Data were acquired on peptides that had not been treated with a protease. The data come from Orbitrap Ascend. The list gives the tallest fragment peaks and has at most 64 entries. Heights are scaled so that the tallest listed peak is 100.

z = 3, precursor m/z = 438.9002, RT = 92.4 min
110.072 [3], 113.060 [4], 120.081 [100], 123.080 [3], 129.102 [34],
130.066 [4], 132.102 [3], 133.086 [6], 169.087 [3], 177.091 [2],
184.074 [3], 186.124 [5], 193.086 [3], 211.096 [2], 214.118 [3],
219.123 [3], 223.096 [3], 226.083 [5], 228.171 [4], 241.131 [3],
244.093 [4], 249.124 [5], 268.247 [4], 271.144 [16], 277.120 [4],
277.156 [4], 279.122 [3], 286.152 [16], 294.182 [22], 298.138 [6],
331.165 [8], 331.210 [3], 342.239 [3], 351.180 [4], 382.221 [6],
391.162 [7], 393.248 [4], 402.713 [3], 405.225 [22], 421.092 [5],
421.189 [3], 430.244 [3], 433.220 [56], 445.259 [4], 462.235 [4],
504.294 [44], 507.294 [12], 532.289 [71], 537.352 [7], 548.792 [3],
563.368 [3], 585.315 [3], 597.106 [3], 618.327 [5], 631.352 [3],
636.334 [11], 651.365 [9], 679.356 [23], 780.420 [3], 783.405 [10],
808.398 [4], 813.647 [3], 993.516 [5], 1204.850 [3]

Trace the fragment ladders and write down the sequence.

The precursor m/z of 438.9002 at charge 3+ translates to a neutral mass of 1313.679 Da.

Take water plus a proton (19.018) as the start and read the y series from the C-terminus:
y2 294.182: +275.164 = a gap that could be F + K
y3 393.248: +99.066 = V
y4 507.294: +114.046 = N
y5 636.334: +129.040 = E
y6 783.405: +147.071 = F
Whole peptide (MH+) minus the last y ion: 531.28 = a gap (residues unknown)

With a proton (1.007) as the starting point, the b ladder from the N-terminus reads:
b2 286.152: +285.145 = a gap that could be E + R, or V + W
b3 433.220: +147.068 = F
b4 532.289: +99.069 = V
b5 679.356: +147.067 = F
b6 808.398: +129.042 = E

Combined: <285.145>FVFENV<275.164>. These steps give only the mass of each gap.

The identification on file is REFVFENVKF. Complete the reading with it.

285.145 Da is RE, whose residues add up to 285.144.
275.164 Da is KF, whose residues add up to 275.163.
Total: 1313.677 Da calculated, 1313.679 Da from the precursor.

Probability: 0.99
Fragment assignments: 294.182: y2; 393.248: y3; 507.294: y4; 636.334: y5; 783.405: y6; 286.152: b2; 433.220: b3; 532.289: b4; 679.356: b5; 808.398: b6; 277.156: y2-NH3; 618.327: y5-H2O; 405.225: a3; 504.294: a4; 651.365: a5; 186.124: internal NV-CO; 214.118: internal NV; 226.083: internal EN-H2O; 228.171: internal VK; 244.093: internal EN; 249.124: internal EF-CO; 277.120: internal EF; 391.162: internal FEN; 120.081: imm F